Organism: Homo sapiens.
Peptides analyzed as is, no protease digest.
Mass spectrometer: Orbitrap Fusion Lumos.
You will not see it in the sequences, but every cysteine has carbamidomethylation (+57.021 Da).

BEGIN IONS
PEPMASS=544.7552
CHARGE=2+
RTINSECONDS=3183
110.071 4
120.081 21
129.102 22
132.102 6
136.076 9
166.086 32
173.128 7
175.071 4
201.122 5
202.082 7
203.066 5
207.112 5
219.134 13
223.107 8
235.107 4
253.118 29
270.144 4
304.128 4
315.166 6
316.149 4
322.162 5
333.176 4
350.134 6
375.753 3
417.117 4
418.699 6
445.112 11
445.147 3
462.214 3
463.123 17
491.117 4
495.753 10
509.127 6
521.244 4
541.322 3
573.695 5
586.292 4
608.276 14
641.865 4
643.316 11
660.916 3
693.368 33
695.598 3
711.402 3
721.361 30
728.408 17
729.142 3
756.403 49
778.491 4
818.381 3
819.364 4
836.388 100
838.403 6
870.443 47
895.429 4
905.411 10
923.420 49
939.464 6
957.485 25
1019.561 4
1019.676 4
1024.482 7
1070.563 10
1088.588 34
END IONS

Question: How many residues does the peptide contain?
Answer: It has 9 residues.

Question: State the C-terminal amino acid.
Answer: Phenylalanine (F)

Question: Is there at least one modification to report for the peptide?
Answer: None.

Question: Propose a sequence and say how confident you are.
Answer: SYRNSLDSF [near certain]

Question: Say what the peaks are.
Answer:
m/z 166.09: y1
m/z 253.12: y2
m/z 838.40: y7
m/z 521.24: b4
m/z 608.28: b5
m/z 721.36: b6
m/z 836.39: b7
m/z 418.70: b7++
m/z 923.42: b8
m/z 462.21: b8++
m/z 235.11: y2-H2O
m/z 350.13: y3-H2O
m/z 818.38: b7-H2O
m/z 819.36: b7-NH3
m/z 905.41: b8-H2O
m/z 223.11: a2
m/z 693.37: a6
m/z 895.43: a8
m/z 173.13: int. SL-CO
m/z 175.07: int. DS-CO
m/z 201.12: int. SL
m/z 202.08: int. NS
m/z 203.07: int. DS
m/z 315.17: int. NSL
m/z 316.15: int. SLD
m/z 120.08: imm. F
m/z 136.08: imm. Y

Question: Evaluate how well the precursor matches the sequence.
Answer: The theoretical m/z is 544.7540, which gives an error of +2.2 ppm.

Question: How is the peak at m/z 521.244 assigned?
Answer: The peak at m/z 521.244 is b4: the first 4 residues (SYRN), charge 1+.